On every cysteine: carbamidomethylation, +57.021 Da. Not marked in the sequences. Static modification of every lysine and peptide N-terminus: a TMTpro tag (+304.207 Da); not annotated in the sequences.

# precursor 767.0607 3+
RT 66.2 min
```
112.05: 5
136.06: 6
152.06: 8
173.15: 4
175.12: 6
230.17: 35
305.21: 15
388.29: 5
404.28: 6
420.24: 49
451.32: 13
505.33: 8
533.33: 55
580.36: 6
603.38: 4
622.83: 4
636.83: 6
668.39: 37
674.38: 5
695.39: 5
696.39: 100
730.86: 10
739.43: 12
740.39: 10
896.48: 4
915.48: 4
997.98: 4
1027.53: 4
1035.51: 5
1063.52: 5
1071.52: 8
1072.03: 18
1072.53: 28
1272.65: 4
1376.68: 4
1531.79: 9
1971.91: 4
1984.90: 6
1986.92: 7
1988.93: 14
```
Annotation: [(451.32, "y(1)"), (580.36, "y(2)"), (740.39, "y(3)"), (896.48, "y(5)"), (1027.53, "y(6)"), (1272.65, "b(10)"), (636.83, "b(10)^2"), (730.86, "b(12)^2"), (674.38, "b(3)-17"), (915.48, "b(6)-17"), (305.21, "tag ion")]
Proposed sequence: TERPSGPGGEMGVCEK - fairly confident, 90%
Mods: only the fixed ones; Molecular formula: C83[13C]14H161N23[15N]4O32S2; Mass error: +0.4 ppm; Backbone bonds with an ion: 6 of 15; Protein's organism: Homo sapiens; Precursor neutral mass: 2298.160 Da

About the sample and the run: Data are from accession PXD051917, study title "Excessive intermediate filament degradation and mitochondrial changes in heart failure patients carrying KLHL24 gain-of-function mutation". Taxon: Homo sapiens. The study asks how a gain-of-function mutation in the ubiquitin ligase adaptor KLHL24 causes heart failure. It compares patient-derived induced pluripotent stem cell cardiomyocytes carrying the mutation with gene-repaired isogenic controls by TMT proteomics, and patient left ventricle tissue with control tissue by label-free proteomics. The digesting enzyme was trypsin. Acquisition details: instrument Orbitrap Exploris 480, fragmentation HCD.